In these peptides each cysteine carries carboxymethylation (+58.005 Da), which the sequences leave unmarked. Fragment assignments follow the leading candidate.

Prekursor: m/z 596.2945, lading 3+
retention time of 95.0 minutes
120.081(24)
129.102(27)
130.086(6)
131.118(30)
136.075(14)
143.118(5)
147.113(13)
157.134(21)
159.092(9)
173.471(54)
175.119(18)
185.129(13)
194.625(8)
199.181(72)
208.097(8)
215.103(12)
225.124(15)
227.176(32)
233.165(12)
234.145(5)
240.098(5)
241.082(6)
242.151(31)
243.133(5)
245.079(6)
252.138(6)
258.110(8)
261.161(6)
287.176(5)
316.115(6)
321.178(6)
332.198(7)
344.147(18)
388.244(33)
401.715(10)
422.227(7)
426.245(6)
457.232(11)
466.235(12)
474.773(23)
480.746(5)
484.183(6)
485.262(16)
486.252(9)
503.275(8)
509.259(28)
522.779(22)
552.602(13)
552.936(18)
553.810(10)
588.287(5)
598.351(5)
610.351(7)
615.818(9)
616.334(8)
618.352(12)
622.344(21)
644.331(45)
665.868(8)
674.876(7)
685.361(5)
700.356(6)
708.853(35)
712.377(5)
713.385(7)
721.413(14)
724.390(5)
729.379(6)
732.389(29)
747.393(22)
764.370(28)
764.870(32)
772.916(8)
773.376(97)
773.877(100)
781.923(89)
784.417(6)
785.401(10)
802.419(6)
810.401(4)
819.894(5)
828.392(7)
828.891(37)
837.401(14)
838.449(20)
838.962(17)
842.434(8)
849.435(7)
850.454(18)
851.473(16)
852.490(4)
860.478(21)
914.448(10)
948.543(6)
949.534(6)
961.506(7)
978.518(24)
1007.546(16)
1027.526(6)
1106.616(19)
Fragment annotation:
- y1+, 175.12
- y3+, 388.24
- y3++, 194.63
- y4+, 503.28
- y4++, 252.14
- y7+, 802.42
- y7++, 401.72
- y8++, 466.24
- y9++, 522.78
- y10++, 615.82
- y11++, 644.33
- y12++, 708.85
- y13++, 773.38
- y14++, 837.40
- b2+, 242.15
- y4-H2O+, 485.26
- y7-H2O+, 784.42
- y7-NH3+, 785.40
- y8-NH3+, 914.45
- y8-H2O++, 457.23
- y9-NH3+, 1027.53
- y13-H2O++, 764.37
- y13-NH3++, 764.87
- y14-H2O++, 828.39
- y14-NH3++, 828.89
- b2-NH3+, 225.12
- internal EEG, 316.12
- imm. W, 159.09
- y13++ isotope, 773.88
Leading candidate: LQEEGWLEGELN[Deamidated]GRR (98%)
PTMs: deamidation on N12
Calculated mass: 1785.8646 Da
Precursor mass error: -1.6 ppm
Backbone bonds with an ion: 11 of 14
Source protein: CD2-associated protein (CD2AP, Q9Y5K6)
Residues: 32-46
Protein's organism: Homo sapiens
Residues whose order the peaks leave open: G9-L11, G13-R14

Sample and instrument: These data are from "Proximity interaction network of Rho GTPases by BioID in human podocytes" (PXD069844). The specimen is from Homo sapiens. BioID proximity labelling in immortalized human podocytes with BirA-tagged RhoA, Rac1 and Cdc42 baits. Baits cover wild-type, nucleotide-free and constitutively active forms to map interactors of each nucleotide state. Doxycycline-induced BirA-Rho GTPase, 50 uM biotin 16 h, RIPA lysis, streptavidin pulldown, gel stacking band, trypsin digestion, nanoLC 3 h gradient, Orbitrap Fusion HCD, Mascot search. Experimental condition: material: immortalized podocytes, streptavidin pulldown; treatment: BioID bait Cdc42; genotype: wild type. The proteins had been digested by trypsin. Spectra were acquired on Orbitrap Fusion.